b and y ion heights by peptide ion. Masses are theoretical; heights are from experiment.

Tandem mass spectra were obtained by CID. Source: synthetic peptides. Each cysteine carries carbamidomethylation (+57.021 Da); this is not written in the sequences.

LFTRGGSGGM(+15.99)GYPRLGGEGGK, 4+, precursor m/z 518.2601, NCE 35
147.113/0.1 y1+
204.134/0.1 y2+
224.114/0.1 y5++
258.480/0.2 y8+++
259.658/0.2 b4++
261.156/5.1 y3+
261.160/5.1 b2+
288.169/0.2 b5++
309.166/0.1 y7++
316.679/0.2 b6++
345.186/0.2 y10+++
360.195/0.2 b7++
362.207/0.5 b3+
364.193/0.1 y11+++
387.217/0.4 y8++
388.706/0.1 b8++
390.198/0.2 y4+
413.205/2.8 y12+++
417.217/0.4 b9++
432.212/2.0 y13+++
435.743/6.7 y9++
447.220/0.3 y5+
451.219/2.3 y14+++
480.230/1.5 y15+++
485.238/0.6 b14+++
490.735/3.1 b10++
499.237/1.3 y16+++
541.940/0.1 b16+++
545.786/9.2 y11++
560.947/0.1 b17+++
575.330/0.1 b5+
600.777/0.2 b12++
603.960/100.0 y19+++
603.962/100.0 b18+++
617.325/0.3 y7+
619.303/2.9 y12++
622.969/0.3 b19+++
641.976/0.1 b20+++
647.814/3.1 y13++
649.303/0.1 b13++
652.983/38.5 y20+++
676.325/2.5 y14++
719.383/0.7 b7+
727.354/0.1 b14++
748.352/0.2 y16++
773.426/0.2 y8+
776.405/1.3 b8+
776.862/1.3 y17++
783.896/0.1 b15++
833.426/0.9 b9+
854.913/0.1 y18++
870.479/0.2 y9+
905.437/0.1 y19++
905.439/0.1 b18++
962.460/0.1 b20++
980.462/0.1 b10+
1033.542/0.1 y10+
1200.547/0.1 b12+

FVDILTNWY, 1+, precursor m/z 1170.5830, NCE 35
362.171/1.8 b3+
368.160/1.7 y2+
475.255/4.9 b4+
482.203/0.8 y3+
583.251/6.9 y4+
588.339/10.4 b5+
689.387/12.0 b6+
696.335/8.2 y5+
803.430/17.8 b7+
809.419/3.4 y6+
924.446/2.5 y7+
989.509/100.0 b8+
1023.515/0.1 y8+

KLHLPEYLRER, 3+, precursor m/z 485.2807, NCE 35
152.584/0.1 y2++
175.119/6.9 y1+
190.126/0.5 b3++
242.186/4.4 b2+
287.177/0.5 y4++
295.195/0.3 b5++
304.162/1.1 y2+
359.716/1.0 b6++
368.709/15.2 y5++
379.245/5.9 b3+
433.230/1.5 y6++
441.248/2.7 b7++
460.263/1.7 y3+
481.756/0.6 y7++
492.329/1.7 b4+
497.790/1.3 b8++
538.298/36.5 y8++
573.347/0.7 y4+
575.840/0.6 b9++
589.382/1.4 b5+
606.828/100.0 y9++
640.362/5.0 b10++
663.370/53.2 y10++
718.425/3.0 b6+
736.410/0.8 y5+
865.453/0.1 y6+
881.488/0.1 b7+
962.505/2.6 y7+
994.572/0.1 b8+
1075.589/0.1 y8+

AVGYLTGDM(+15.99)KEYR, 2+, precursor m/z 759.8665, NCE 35
228.134/1.9 b3+
338.182/40.7 y2+
391.198/9.7 b4+
429.195/2.3 y6++
467.225/9.3 y3+
504.282/10.6 b5+
508.229/6.3 y8++
564.771/11.2 y9++
591.279/0.2 b11++
595.320/13.5 y4+
605.329/7.0 b6+
646.303/19.4 y10++
662.351/2.2 b7+
674.814/88.6 y11++
724.348/17.2 y12++
742.355/100.0 y5+
777.378/9.5 b8+
857.382/6.8 y6+
914.404/52.9 y7+
924.413/1.8 b9+
1015.451/78.4 y8+
1052.508/4.0 b10+
1128.535/33.8 y9+
1181.551/32.9 b11+
1291.599/2.0 y10+
1344.614/5.7 b12+
1348.620/7.2 y11+

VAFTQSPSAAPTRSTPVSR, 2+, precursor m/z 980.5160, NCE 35
318.181/5.4 b3+
361.219/3.4 y3+
419.229/13.7 b4+
458.272/67.8 y4+
536.299/8.4 y10++
547.287/7.3 b5+
559.320/28.9 y5+
571.817/15.4 y11++
615.333/6.2 y12++
634.320/8.0 b6+
646.352/74.3 y6+
663.860/100.0 y13++
701.360/4.7 b14++
707.376/48.4 y14++
731.372/4.5 b7+
771.405/13.5 y15++
800.410/13.9 b16++
802.453/5.0 y7+
818.404/3.5 b8+
821.929/46.7 y16++
849.944/5.2 b17++
889.441/15.2 b9+
895.463/58.1 y17++
903.501/3.2 y8+
930.982/13.3 y18++
960.479/14.7 b10+
1000.553/16.0 y9+
1057.531/2.2 b11+
1071.591/16.0 y10+
1142.628/6.5 y11+
1229.660/2.3 y12+
1314.680/48.1 b13+
1326.712/18.6 y13+
1401.712/30.0 b14+
1413.745/6.5 y14+
1502.760/71.7 b15+
1599.812/0.4 b16+
1642.851/1.0 y16+
1698.881/15.4 b17+
1785.913/53.2 b18+
1789.919/0.9 y17+

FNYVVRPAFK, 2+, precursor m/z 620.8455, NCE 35
262.119/48.2 b2+
294.181/8.5 y2+
309.690/0.2 y5++
359.224/0.9 y6++
365.218/1.6 y3+
390.214/0.5 b6++
408.758/3.5 y7++
425.182/46.3 b3+
438.740/0.3 b7++
462.271/41.1 y4+
474.259/2.2 b8++
490.290/86.7 y8++
524.250/12.2 b4+
547.311/25.2 y9++
547.793/21.8 b9++
623.319/0.3 b5+
717.441/100.0 y6+
779.420/48.3 b6+
816.509/81.8 y7+
876.473/0.8 b7+
947.510/15.6 b8+
979.572/64.1 y8+
1093.615/5.6 y9+
1094.578/29.7 b9+

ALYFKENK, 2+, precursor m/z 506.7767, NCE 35
147.113/0.6 y1+
185.128/9.2 b2+
259.650/0.1 y4++
261.156/21.6 y2+
312.181/0.3 b5++
333.184/0.1 y5++
348.192/8.5 b3+
376.703/0.1 b6++
390.198/6.0 y3+
414.716/100.0 y6++
471.258/13.4 y7++
495.260/2.7 b4+
518.293/9.8 y4+
623.355/3.2 b5+
665.362/34.7 y5+
752.398/28.8 b6+
828.425/56.3 y6+
866.441/4.3 b7+
941.509/0.4 y7+

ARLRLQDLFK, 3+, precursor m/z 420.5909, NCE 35
147.113/10.3 y1+
171.118/1.8 b3++
204.136/0.5 y3++
228.146/2.5 b2+
249.169/2.1 b4++
294.181/5.0 y2+
305.711/1.4 b5++
341.230/0.8 b3+
369.740/7.7 b6++
382.221/1.0 y6++
407.265/24.9 y3+
427.254/42.7 b7++
460.272/0.8 y7++
483.796/42.7 b8++
497.331/1.2 b4+
516.814/6.5 y8++
522.292/4.2 y4+
557.330/100.0 b9++
610.415/0.6 b5+
650.351/0.3 y5+
738.473/0.3 b6+
763.435/0.6 y6+
853.500/0.1 b7+
966.584/0.1 b8+